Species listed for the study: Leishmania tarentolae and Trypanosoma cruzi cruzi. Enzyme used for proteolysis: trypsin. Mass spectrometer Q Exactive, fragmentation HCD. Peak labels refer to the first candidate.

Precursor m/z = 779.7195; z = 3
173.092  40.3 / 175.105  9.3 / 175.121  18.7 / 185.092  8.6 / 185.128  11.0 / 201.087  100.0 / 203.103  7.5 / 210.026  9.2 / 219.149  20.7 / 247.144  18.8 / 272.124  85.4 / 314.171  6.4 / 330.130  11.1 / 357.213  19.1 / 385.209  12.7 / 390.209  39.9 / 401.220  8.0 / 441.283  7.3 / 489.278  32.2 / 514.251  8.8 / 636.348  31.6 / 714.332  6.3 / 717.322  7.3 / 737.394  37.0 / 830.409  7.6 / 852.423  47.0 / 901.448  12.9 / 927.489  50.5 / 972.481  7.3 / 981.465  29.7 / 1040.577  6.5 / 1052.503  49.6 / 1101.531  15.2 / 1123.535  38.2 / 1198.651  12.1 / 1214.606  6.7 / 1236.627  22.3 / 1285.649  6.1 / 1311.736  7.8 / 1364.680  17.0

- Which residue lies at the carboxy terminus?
  Arginine (R)

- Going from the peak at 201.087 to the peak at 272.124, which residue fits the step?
  Spacing 71.037 -> alanine (A), residue mass 71.037.

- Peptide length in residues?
  Number of residues: 21.

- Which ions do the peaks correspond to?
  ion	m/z
y1	175.121
y3	390.209
y4	489.278
y5	636.348
y6	737.394
y7	852.423
y8	981.465
y9	1052.503
y10	1123.535
y11	1236.627
y12	1364.680
b2	201.087
b3	272.124
b4	385.209
b5	514.251
b7	714.332
b10	1101.531
b11	1214.606
b12	1285.649
a2	173.092
a4	357.213
internal AI	185.128
internal FV-CO	219.149
internal FV	247.144
internal EAI	314.171
internal EAE	330.130
internal KQLA	441.283

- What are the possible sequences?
    AEAIEAEMKQLAAEDTFVSQR	secure, 99%

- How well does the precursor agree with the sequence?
  Calculation gives m/z 779.7179, hence an error of +2.1 ppm.